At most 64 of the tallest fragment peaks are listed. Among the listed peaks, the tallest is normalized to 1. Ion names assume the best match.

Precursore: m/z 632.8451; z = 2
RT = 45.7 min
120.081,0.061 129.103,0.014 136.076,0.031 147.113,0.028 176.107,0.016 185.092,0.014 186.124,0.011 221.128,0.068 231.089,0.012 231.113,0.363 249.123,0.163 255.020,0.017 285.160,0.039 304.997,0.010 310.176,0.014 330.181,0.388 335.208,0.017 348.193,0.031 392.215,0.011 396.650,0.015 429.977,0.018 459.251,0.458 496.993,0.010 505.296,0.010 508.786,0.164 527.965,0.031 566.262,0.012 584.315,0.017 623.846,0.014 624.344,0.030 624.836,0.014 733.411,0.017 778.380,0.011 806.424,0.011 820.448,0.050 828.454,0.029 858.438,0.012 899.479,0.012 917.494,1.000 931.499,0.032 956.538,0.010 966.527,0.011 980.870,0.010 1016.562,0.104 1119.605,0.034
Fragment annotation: 120.081 imm(F); 129.103 y1-H2O; 147.113 y1; 185.092 internal PS; 221.128 a2; 231.113 b2-H2O; 249.123 b2; 330.181 b3-H2O; 348.193 b3; 392.215 y4; 459.251 y9²⁺; 505.296 y5; 508.786 y10²⁺; 733.411 y7; 820.448 y8; 899.479 y9-H2O; 917.494 y9; 1016.562 y10
Call: FTVPSVELSSAK, 99%
PTMs: none | Molecular formula: C57H93N13O19 | Calculated monoisotopic mass: 1263.6711 Da | Precursor error: +3.6 ppm | Share of listed intensity explained: 86% | Backbone bonds with an ion: 7 of 11 | From protein: Uncharacterized protein C19orf44 (C19orf44, Q9H6X5) | Protein positions: 261-272 | Taxon: Homo sapiens | Observed mass: 1263.676 Da

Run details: Biological source: Homo sapiens. Dissociation method: HCD.